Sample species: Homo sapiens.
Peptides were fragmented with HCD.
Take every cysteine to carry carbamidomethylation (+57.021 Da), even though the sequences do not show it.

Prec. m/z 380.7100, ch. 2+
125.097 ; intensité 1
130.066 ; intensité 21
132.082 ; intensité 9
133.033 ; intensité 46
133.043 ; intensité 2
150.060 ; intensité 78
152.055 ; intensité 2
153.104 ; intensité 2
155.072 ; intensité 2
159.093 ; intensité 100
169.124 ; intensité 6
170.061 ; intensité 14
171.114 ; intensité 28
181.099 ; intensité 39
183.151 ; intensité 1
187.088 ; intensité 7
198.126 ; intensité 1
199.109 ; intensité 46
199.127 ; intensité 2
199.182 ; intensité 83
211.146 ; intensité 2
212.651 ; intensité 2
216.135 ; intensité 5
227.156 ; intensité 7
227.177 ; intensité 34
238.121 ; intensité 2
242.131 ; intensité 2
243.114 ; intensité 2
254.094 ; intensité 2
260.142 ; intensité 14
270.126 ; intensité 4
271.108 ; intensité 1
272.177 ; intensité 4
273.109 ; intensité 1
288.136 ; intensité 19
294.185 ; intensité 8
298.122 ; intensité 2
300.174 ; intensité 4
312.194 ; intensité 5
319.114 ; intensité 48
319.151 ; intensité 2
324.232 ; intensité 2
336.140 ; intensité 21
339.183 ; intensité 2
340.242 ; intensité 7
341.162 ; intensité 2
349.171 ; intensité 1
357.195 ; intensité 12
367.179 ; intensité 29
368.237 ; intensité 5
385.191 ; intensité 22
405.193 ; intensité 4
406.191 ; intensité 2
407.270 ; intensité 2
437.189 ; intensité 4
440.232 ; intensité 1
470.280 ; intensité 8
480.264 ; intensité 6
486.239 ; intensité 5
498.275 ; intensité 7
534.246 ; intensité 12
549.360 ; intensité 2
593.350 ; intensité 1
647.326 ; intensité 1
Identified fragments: 159.09 = imm. W; 199.18 = a2; 150.06 = y1; 199.11 = int. PT; 181.10 = int. PT-H2O; 227.18 = b2; 367.18 = int. PTW-H2O; 171.11 = int. PT-CO; 385.19 = int. PTW; 336.14 = y2; 288.14 = int. TW; 260.14 = int. TW-CO; 534.25 = y4; 294.19 = int. LPT-H2O; 498.28 = int. LPTW; 312.19 = int. LPT; 270.13 = int. TW-H2O; 437.19 = y3; 407.27 = b4-H2O; 211.15 = int. LP; 324.23 = b3; 593.35 = b5-H2O; 183.15 = int. LP-CO; 647.33 = y5
Peptide call: ILPTWM
Reliability: 95%
Explained intensity: 69%
Cleavages seen: 5 of 5
Source protein: Aprataxin and PNK-like factor (APLF, Q8IW19)
Protein positions: 185-190
Taxon: Homo sapiens
Order not fixed by the main ion series: none